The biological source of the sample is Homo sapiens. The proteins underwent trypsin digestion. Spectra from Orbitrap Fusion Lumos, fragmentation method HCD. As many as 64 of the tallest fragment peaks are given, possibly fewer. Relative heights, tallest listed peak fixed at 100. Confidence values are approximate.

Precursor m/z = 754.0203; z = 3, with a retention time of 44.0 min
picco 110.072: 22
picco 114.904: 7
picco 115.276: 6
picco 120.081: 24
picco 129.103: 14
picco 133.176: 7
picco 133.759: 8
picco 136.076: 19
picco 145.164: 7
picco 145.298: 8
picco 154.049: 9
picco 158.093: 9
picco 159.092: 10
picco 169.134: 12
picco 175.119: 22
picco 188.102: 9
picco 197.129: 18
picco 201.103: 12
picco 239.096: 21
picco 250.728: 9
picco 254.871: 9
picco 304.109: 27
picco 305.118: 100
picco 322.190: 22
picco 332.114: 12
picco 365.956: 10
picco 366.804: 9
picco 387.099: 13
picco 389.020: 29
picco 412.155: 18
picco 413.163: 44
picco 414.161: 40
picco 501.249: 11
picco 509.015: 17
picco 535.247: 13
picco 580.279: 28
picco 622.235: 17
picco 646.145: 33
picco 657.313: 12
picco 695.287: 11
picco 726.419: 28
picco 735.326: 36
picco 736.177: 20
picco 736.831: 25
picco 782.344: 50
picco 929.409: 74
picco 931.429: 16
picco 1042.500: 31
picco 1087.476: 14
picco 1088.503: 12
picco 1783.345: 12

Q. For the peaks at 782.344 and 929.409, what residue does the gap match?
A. The gap equals 147.065 and corresponds to phenylalanine (F), which has a residue mass of 147.068.

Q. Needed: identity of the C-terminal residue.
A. Residue: arginine (R).

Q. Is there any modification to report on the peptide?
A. Yes, this peptide has oxidation on M2.

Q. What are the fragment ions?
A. y1 +R 175.119, y2 +F 322.190, y4 +EE 580.279, y5 +D 695.287, y6 +S 782.344, y7 +F 929.409, y8 +L 1042.500, b5 622.235, b6 +L 735.326, b8 +PV 931.429, y1-NH3 158.093, b10-H2O 1087.476, int. SDE 332.114, int. YSHL 501.249, imm. H 110.072, imm. F 120.081, imm. Y 136.076

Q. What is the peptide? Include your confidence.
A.
* SM[Oxidation]YSHLPVSSLLFSDEEFR | strong, 90%
* SMYSH[Oxidation]LPVSSLLFSDEEFR | very weak, 10%
Positional isomers that this scan does not fully resolve.